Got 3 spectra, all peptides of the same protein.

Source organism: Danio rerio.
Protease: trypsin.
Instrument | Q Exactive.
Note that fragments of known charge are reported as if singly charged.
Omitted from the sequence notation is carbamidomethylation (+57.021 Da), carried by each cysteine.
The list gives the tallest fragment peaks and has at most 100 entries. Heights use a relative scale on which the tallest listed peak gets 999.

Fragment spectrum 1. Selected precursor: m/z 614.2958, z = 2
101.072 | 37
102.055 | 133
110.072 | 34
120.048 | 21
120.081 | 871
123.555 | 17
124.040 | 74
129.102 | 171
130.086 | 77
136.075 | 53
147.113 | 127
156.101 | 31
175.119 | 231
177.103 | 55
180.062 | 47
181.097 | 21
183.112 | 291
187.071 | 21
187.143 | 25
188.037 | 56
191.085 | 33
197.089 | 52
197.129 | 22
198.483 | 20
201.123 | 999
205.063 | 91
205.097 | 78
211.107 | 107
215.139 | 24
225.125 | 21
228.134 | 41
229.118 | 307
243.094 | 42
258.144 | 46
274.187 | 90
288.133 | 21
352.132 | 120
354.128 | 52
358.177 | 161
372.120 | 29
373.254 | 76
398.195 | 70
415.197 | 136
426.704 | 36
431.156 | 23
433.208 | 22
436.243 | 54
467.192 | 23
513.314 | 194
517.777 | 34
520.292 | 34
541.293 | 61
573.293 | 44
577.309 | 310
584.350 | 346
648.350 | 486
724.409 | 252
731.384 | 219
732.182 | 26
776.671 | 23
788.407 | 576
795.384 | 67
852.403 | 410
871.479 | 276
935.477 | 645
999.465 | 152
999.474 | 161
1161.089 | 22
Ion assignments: y1 175.119, y2 274.187, y3 373.254, y4 520.292, y5 577.309, y6 648.350, y7 795.384, y7 2+ 398.195, y8 852.403, y8 2+ 426.704, y9 999.474, b2 229.118, b4 433.208, y5-CH4SO 513.314, y6-CH4SO 584.350, y7-CH4SO 731.384, y8-CH4SO 788.407, y9-CH4SO 935.477, b2-H2O 211.107, b3-H2O 358.177, b4-H2O 415.197, a1 102.055, a2 201.123, int. FG-CO 177.103, int. GM(+15.99) 205.063, int. FG 205.097, int. FGM(+15.99) 352.132, imm(F) 120.081
Interpretation: EVFGM(+15.99)AGM(+15.99)VVR
Chance of being right: 99%

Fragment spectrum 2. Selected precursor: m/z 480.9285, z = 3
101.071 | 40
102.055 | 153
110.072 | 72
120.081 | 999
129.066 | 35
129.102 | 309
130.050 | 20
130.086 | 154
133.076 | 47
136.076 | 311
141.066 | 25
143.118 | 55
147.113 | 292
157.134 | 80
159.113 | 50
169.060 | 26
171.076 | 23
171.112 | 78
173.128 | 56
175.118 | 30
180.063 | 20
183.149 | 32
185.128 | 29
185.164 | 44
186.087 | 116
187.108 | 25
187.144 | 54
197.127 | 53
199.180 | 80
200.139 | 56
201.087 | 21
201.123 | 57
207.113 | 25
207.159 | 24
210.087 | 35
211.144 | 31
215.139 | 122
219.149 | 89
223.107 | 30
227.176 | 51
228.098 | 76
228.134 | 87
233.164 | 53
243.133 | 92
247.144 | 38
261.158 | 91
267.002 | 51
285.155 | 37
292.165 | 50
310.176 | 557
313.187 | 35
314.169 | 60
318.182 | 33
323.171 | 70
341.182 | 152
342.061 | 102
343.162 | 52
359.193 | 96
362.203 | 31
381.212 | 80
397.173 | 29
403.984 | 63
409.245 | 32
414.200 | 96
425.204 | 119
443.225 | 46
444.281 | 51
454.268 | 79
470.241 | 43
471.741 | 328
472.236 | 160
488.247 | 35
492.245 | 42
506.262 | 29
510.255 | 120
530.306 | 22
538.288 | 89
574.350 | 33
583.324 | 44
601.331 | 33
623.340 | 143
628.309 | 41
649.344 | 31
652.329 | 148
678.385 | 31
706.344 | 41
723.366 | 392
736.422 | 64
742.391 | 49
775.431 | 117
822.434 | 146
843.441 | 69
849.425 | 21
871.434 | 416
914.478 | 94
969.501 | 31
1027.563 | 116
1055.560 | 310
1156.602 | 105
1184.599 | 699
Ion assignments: y1 147.113, y2 310.176, y3 425.204, y4 538.288, y5 652.329, y6 723.366, y7 822.434, y8 969.501, b2 171.112, b4 359.193, y1-H2O 129.102, y1-NH3 130.086, y2-H2O 292.165, y6-NH3 706.344, b4-H2O 341.182, b5-H2O 454.268, b6-H2O 601.331, a2 143.118, int. VAN 285.155, int. FVA 318.182, int. NLD 343.162, int. ANLD 414.200, imm(F) 120.081, imm(Y) 136.076
Interpretation: IGSTIFVANLDYK
Chance of being right: 99%

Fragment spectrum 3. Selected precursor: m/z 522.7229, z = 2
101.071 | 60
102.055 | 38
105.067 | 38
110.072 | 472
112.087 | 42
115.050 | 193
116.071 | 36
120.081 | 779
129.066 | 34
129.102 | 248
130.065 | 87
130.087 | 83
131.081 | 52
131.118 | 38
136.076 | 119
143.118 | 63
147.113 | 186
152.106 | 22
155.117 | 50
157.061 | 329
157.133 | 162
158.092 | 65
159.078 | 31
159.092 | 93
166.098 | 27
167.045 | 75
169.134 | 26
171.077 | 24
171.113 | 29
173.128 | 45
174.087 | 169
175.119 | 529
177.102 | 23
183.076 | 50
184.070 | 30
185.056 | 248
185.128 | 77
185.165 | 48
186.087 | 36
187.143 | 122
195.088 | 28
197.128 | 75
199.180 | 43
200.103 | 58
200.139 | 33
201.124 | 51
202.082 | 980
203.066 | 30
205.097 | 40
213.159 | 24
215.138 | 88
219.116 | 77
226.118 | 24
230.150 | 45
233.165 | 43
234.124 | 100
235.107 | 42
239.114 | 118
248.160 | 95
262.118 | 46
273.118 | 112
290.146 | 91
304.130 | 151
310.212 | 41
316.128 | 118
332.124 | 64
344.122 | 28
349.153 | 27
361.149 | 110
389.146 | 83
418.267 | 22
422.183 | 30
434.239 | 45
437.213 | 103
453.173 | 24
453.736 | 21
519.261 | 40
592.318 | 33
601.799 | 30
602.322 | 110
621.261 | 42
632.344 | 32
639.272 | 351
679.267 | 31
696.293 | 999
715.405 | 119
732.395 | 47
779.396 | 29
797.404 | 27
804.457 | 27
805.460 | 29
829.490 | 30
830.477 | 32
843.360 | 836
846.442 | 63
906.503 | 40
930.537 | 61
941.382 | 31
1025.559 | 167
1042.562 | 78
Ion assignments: y1 175.119, y2 290.146, y3 437.213, y5 639.272, y6 696.293, y7 843.360, y7 2+ 422.183, b2 202.082, b3 349.153, y1-NH3 158.092, y2-NH3 273.118, y5-H2O 621.261, y6-NH3 679.267, b2-H2O 184.070, b2-NH3 185.056, b3-NH3 332.124, b4-NH3 389.146, a2 174.087, int. FG-CO 177.102, int. DS 203.066, int. FG 205.097, int. NF-CO 234.124, int. SF 235.107, int. NF 262.118, imm(R-NH3) 112.087, imm(F) 120.081
Interpretation: SNFGDSFDR
Chance of being right: 99%

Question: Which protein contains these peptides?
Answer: Heterogeneous nuclear ribonucleoprotein M (hnrnpm, F1R2E0).

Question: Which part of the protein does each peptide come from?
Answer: IGSTIFVANLDYK (231-243), EVFGMAGMVVR (251-261), SNFGDSFDR (429-437).

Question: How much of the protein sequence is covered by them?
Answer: 33 of 715 residues (5%).